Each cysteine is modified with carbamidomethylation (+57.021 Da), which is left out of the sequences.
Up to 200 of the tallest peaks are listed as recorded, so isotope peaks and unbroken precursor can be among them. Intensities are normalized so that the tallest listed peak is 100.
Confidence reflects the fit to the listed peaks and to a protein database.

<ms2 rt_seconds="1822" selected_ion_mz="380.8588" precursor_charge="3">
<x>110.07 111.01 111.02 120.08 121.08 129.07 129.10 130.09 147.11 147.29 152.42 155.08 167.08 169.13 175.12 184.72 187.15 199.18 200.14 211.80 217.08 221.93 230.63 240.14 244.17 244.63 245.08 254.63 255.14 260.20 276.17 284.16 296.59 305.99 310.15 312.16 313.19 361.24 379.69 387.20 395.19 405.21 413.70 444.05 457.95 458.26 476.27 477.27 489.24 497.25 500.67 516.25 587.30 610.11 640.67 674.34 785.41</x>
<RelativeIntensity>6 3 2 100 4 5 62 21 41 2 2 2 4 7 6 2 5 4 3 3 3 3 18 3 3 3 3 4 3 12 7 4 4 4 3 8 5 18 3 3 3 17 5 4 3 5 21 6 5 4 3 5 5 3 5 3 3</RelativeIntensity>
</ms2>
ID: FKEMEDTIK
How sure: high
Alternative assignments: none found
PTMs: none | Theoretical neutral mass: 1139.5533 Da | Error: +1.1 ppm | Share of listed intensity explained: 66% | From protein: Dystonin (DST, Q03001) | Measured neutral mass: 1139.555 Da | Residues the ladder does not order: M4-E5
What each peak is: 147.11 y1 | 260.20 y2 | 361.24 y3 | 476.27 y4 | 497.25 y8^2 | 276.17 b2 | 405.21 b3 | 129.10 y1-H2O | 130.09 y1-NH3 | 458.26 y4-H2O | 587.30 y5-H2O | 387.20 b3-H2O | 217.08 internal-DT | 245.08 internal-ED | 120.08 immonium F | 121.08 immonium F+i | 477.27 y4+i

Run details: Sample source (organism): Homo sapiens. The peptides result from digestion with trypsin. Ions fragmented via HCD.